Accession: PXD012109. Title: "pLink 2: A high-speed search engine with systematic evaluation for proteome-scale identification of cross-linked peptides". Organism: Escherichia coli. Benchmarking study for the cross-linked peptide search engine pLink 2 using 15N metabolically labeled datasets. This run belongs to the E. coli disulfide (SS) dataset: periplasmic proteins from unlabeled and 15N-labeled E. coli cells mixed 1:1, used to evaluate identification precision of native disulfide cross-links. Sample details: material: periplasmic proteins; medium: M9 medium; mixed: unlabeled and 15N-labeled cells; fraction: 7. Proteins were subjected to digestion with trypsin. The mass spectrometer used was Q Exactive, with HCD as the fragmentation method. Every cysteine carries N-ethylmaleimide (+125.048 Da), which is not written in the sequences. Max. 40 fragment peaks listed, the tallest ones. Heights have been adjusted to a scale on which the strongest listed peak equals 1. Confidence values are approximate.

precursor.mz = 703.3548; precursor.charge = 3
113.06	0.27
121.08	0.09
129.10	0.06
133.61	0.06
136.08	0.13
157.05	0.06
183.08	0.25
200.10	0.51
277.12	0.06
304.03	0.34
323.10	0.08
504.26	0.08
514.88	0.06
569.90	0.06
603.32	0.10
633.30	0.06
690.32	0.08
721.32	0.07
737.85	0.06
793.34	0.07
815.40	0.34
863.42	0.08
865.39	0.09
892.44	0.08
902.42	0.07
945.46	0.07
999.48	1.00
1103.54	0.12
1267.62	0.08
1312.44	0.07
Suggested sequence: AQATGFYGSLLPSPDVHGYK - 0.90
Elemental formula: C97H142N24O29 | Share of listed intensity explained: 57% | Measured neutral mass: 2107.043 Da
Peak assignments:
m/z 129.10: y1-18
m/z 136.08: imm Y
m/z 183.08: b2-17
m/z 200.10: b2
m/z 504.26: y4
m/z 603.32: y5
m/z 633.30: internal PSPDVH
m/z 721.32: b7-18
m/z 815.40: y7
m/z 999.48: y9